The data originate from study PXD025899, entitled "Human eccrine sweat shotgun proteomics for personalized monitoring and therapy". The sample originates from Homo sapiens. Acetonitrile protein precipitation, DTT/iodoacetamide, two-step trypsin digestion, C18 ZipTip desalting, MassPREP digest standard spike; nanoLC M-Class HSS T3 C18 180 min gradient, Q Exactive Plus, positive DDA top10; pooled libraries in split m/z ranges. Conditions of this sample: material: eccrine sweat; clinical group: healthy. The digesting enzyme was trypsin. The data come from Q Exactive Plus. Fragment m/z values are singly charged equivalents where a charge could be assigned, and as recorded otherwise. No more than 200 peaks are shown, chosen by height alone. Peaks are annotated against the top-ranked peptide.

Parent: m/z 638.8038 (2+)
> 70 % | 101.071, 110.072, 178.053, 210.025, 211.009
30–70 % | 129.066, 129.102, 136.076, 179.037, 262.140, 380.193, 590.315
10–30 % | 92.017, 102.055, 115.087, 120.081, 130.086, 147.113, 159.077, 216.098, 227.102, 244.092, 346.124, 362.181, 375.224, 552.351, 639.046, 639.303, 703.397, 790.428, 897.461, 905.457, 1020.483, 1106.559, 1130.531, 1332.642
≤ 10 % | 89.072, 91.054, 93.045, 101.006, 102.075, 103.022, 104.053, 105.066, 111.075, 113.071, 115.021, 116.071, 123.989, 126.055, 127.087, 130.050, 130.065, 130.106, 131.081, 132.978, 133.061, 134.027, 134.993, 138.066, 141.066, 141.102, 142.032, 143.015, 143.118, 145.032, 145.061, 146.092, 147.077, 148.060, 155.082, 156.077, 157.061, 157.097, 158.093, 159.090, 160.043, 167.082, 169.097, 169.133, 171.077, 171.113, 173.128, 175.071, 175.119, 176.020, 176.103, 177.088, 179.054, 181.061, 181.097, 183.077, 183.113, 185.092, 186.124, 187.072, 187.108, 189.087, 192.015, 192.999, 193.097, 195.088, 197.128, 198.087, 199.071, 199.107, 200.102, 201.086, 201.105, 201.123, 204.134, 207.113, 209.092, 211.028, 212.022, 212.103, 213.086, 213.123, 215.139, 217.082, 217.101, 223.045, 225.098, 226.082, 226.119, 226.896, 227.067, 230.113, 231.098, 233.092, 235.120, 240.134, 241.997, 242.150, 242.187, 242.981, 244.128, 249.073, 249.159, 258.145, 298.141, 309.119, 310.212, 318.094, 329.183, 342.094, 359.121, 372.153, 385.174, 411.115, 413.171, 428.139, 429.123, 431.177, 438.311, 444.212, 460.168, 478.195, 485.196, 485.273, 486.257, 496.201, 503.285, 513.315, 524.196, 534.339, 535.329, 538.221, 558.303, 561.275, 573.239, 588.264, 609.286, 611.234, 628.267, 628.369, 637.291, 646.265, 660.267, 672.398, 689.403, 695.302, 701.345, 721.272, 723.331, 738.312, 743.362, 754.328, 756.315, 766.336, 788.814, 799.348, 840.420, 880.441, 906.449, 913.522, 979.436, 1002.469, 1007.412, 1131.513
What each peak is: 147.113: y(1); 262.140: y(2); 375.224: y(3); 503.285: y(4); 590.315: y(5); 703.397: y(6); 790.428: y(7); 905.457: y(8); 1020.483: y(9); 129.066: b(2); 372.153: b(4); 129.102: y(1)-H2O; 130.086: y(1)-NH3; 244.128: y(2)-H2O; 485.273: y(4)-H2O; 486.257: y(4)-NH3; 1002.469: y(9)-H2O; 1130.531: y(10)-H2O; 1131.513: y(10)-NH3; 756.315: b(8)-H2O; 101.071: a(2); 318.094: internal DDS; 329.183: internal LSQ; 359.121: internal QDD; 431.177: internal DDSL; 444.212: internal SQID; 102.075: a(2) isotope
Suggested sequence: GAQDDSLSQIDK
ID confidence: 0.99
Chemical formula: C51H85N15O23
Calculated monoisotopic mass: 1275.5943 Da
Bond coverage: 10 of 11
Protein match: Serpin B7 (SERPINB7, O75635)
Organism: Homo sapiens
Measured neutral mass: 1275.593 Da
Specificity: one end was not made by the enzyme